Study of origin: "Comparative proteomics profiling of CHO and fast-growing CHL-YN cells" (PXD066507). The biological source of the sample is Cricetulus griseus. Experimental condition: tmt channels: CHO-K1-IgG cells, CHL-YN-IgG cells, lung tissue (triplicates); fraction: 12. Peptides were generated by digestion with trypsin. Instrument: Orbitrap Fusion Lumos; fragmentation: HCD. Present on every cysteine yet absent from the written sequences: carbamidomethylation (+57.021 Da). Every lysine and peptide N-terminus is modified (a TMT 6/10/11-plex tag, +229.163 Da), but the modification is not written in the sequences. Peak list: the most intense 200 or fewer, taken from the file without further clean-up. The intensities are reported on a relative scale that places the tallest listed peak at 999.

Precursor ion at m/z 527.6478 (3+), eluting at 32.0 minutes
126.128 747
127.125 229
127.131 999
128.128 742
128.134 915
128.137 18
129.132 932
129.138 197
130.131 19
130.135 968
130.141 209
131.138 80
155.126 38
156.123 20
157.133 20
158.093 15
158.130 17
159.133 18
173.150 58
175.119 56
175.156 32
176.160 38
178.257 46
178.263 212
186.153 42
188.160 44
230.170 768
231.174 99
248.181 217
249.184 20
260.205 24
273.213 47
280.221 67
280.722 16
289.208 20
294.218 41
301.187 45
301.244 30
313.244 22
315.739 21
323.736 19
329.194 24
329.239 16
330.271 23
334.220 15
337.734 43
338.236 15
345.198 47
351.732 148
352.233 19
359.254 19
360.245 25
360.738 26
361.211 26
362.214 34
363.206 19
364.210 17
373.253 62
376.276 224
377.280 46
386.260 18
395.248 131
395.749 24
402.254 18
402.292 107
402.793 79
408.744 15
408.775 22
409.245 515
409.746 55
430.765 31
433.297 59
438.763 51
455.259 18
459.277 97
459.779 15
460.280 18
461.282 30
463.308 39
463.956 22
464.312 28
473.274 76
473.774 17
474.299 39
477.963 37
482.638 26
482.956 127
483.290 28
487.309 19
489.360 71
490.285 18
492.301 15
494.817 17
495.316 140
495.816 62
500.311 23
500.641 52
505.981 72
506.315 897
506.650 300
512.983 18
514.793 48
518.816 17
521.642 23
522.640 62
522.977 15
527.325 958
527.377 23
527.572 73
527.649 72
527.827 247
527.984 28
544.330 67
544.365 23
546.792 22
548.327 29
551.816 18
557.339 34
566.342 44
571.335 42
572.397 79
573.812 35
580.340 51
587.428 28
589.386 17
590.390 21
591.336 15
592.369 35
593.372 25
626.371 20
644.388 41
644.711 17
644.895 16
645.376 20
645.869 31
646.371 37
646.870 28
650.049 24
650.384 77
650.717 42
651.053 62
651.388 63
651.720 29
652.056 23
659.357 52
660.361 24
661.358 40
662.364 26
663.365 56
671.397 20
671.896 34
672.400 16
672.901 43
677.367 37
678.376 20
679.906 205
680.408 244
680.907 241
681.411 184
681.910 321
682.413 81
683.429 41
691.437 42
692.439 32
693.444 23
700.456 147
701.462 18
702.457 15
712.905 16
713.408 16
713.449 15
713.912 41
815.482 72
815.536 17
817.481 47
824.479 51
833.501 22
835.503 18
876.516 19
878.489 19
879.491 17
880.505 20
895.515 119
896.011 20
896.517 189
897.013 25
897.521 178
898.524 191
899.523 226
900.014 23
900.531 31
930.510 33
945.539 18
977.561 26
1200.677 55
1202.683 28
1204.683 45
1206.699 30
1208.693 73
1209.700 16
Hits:
- KDDQM(ox)LK, fairly high, 90%
Modifications: oxidation on M5
Chemical formula: C60[13C]12H124N13[15N]3O20S
Theoretical neutral mass: 1579.9212 Da
Matched intensity: 53%
Backbone bonds with an ion: 6 of 6
Measured neutral mass: 1579.922 Da
What each peak is:
- reporter, 126.13
- reporter, 127.13
- reporter, 127.13
- reporter, 128.13
- reporter, 128.13
- reporter, 128.14
- reporter, 129.13
- reporter, 129.14
- reporter, 130.13
- reporter, 130.14
- reporter, 130.14
- reporter, 131.14
- intact tag, 230.17
- intact tag isotope, 231.17
- b1++, 294.22
- b2++, 351.73
- b2++ isotope, 352.23
- y1, 376.28
- y1 isotope, 377.28
- b3++, 409.25
- b3++ isotope, 409.75
- b4++, 473.27
- b4++ isotope, 473.77
- y2, 489.36
- prec-CH4SO+++, 506.32
- prec-CH4SO+++ isotope, 506.65
- prec-H2O+++, 521.64
- prec+++, 527.65
- prec+++ isotope, 527.98
- b5++, 546.79
- y3-CH4SO, 572.40
- b1, 587.43
- y4-CH4SO, 700.46
- y4-CH4SO isotope, 701.46
- y5-CH4SO, 815.48
- b3, 817.48
- y6-CH4SO, 930.51
- b4, 945.54